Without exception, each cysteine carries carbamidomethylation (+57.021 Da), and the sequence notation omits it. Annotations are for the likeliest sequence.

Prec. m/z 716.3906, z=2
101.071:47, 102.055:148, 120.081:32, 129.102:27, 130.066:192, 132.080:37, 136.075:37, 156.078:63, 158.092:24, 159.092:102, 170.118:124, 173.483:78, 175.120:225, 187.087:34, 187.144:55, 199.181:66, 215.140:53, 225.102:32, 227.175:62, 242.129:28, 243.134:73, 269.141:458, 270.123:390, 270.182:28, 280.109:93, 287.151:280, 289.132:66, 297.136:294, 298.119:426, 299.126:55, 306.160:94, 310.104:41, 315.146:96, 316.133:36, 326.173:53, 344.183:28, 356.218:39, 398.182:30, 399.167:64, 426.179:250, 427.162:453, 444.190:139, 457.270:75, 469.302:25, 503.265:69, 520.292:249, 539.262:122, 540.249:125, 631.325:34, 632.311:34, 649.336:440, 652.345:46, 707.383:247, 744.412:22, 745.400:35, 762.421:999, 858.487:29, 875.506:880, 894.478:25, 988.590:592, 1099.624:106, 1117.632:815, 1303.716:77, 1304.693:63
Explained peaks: {"y1 +R": 175.120, "y2 +M": 306.160, "y3 +K[hydroxyisobutyryl]": 520.292, "y4 +E": 649.336, "y5 +L": 762.421, "y6 +L": 875.506, "y7 +L": 988.590, "y8 +E": 1117.632, "y9 +W": 1303.716, "b2 +QW": 315.146, "b3 +E": 444.190, "y1-NH3": 158.092, "y2-NH3": 289.132, "y3-NH3": 503.265, "y4-H2O": 631.325, "y4-NH3": 632.311, "y5-H2O": 744.412, "y5-NH3": 745.400, "y6-NH3": 858.487, "y8-H2O": 1099.624, "b2-H2O": 297.136, "b2-NH3": 298.119, "b3-H2O": 426.179, "b3-NH3": 427.162, "b4-H2O": 539.262, "b4-NH3": 540.249, "b7-H2O": 894.478, "a1": 101.071, "a2": 287.151, "precursor-H2O²⁺": 707.383, "internal-LL-CO": 199.181, "internal-EL-CO": 215.140, "internal-LL": 227.175, "internal-EL": 243.134, "internal-WE": 316.133, "internal-EK[hydroxyisobutyryl]-H2O": 326.173, "internal-EK[hydroxyisobutyryl]": 344.183, "internal-ELL": 356.218, "internal-LEK[hydroxyisobutyryl]": 457.270, "internal-ELLL": 469.302, "imm E": 102.055, "imm W": 159.092}
Proposed sequence: QWELLLEK[hydroxyisobutyryl]MR (90%)
Chemical formula: C65H106N16O18S
Error: +5.2 ppm
Intensity explained: 80%
Bond coverage: 9 of 9
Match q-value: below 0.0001
Taxon: Mus musculus

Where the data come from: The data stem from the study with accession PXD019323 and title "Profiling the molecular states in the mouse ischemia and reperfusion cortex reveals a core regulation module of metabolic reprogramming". Origin (species): Mus musculus. Proteolytic enzyme: trypsin. The spectra come from Q Exactive Plus, and fragmentation was by HCD.